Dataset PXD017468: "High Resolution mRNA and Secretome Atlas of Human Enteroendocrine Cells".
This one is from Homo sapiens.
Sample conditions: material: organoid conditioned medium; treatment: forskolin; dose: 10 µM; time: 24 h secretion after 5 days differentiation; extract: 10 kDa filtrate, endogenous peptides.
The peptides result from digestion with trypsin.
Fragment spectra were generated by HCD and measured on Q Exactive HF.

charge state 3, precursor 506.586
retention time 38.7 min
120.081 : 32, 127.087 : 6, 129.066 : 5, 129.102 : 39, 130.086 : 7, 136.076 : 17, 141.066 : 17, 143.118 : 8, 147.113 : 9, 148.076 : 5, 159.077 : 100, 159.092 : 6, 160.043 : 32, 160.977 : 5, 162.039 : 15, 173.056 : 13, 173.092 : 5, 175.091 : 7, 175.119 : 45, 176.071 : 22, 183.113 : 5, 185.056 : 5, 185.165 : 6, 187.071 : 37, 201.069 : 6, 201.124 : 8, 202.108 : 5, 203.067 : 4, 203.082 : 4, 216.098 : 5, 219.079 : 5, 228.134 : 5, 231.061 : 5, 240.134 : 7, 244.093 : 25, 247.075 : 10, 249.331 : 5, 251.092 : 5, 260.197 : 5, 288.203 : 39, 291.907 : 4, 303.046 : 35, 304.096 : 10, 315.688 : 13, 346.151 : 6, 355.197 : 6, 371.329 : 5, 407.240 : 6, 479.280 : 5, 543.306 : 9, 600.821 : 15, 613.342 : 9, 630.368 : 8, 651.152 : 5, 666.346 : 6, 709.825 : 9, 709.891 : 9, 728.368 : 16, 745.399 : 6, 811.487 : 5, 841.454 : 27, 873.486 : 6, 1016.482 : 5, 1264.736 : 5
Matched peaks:
m/z 175.119: y1 +R
m/z 288.203: y2 +L
m/z 630.368: y5 +GRE
m/z 315.688: y5^2
m/z 745.399: y6 +D
m/z 479.280: y8^2 +VL
m/z 543.306: y10^2 +GA
m/z 600.821: y11^2 +D
m/z 666.346: y12^2 +M
m/z 187.071: b2 +DA
m/z 613.342: y5-NH3
m/z 728.368: y6-NH3
m/z 841.454: y7-NH3
m/z 159.077: a2
m/z 129.066: int(GA)
m/z 173.056: int(DG)
m/z 219.079: int(MD-CO)
m/z 228.134: int(GAV)
m/z 244.093: int(DGA)
m/z 247.075: int(MD)
m/z 304.096: int(MDG)
First choice: DAMDGAVLDGRELR (confidence 99%)
Mods: none; Formula: C61H104N20O23S; Explained intensity: 50%; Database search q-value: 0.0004; Observed mass: 1516.736 Da